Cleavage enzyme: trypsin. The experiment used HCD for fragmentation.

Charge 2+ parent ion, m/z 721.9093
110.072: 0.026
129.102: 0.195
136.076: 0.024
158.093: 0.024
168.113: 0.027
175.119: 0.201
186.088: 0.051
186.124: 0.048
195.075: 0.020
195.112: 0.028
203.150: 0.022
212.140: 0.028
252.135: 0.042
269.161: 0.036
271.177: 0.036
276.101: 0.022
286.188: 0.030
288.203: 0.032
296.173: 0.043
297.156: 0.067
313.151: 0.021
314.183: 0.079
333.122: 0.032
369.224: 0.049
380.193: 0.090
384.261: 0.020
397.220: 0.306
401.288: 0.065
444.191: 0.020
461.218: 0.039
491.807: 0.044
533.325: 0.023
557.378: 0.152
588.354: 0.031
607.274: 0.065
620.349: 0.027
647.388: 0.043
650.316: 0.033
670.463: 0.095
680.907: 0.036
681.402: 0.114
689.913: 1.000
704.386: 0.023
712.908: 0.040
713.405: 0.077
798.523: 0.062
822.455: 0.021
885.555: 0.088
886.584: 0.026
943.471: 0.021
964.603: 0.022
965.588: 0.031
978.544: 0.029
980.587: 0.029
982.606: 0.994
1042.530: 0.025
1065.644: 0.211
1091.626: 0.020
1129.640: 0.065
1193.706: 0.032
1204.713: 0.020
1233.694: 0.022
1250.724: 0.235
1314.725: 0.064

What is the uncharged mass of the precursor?
Take the m/z, subtract 1.00728, multiply what remains by 2, and you get 1441.804 Da.

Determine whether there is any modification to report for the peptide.
Yes, it is modified: oxidation on M4.

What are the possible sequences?
KGQM[Oxidation]PSQIGVLLR
ID confidence: 99%

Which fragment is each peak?
| m/z | ion |
|---|---|
| 158.093 | y1-NH3 |
| 168.113 | b2-H2O |
| 175.119 | y1 |
| 186.088 | int GQ |
| 186.124 | b2 |
| 271.177 | y2-NH3 |
| 276.101 | int QM[Oxidation] |
| 286.188 | a3 |
| 288.203 | y2 |
| 296.173 | b3-H2O |
| 297.156 | b3-NH3 |
| 313.151 | int PSQ |
| 314.183 | b3 |
| 333.122 | int GQM[Oxidation] |
| 384.261 | y3-NH3 |
| 397.220 | b4-CH4SO |
| 401.288 | y3 |
| 444.191 | b4-NH3 |
| 461.218 | b4 |
| 491.807 | y9++ |
| 557.378 | y5 |
| 620.349 | y11-H2O++ |
| 670.463 | y6 |
| 689.913 | precursor-CH4SO++ |
| 712.908 | precursor-H2O++ |
| 713.405 | precursor-NH3++ |
| 798.523 | y7 |
| 885.555 | y8 |
| 943.471 | b9 |
| 964.603 | y9-H2O |
| 965.588 | y9-NH3 |
| 978.544 | b10-CH4SO |
| 982.606 | y9 |
| 1042.530 | b10 |
| 1065.644 | y10-CH4SO |
| 1091.626 | b11-CH4SO |
| 1129.640 | y10 |
| 1193.706 | y11-CH4SO |
| 1204.713 | b12-CH4SO |
| 1250.724 | y12-CH4SO |
| 1314.725 | y12 |

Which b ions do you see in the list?
b2, b3, b4, b9 and b10.

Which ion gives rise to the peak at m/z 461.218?
What appears at m/z 461.218 is b4, namely the first 4 residues (KGQM), charge 1+.

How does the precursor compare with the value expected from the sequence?
Error -2.4 ppm vs. calculated m/z 721.9110.

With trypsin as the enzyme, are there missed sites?
The count is 1, after K1.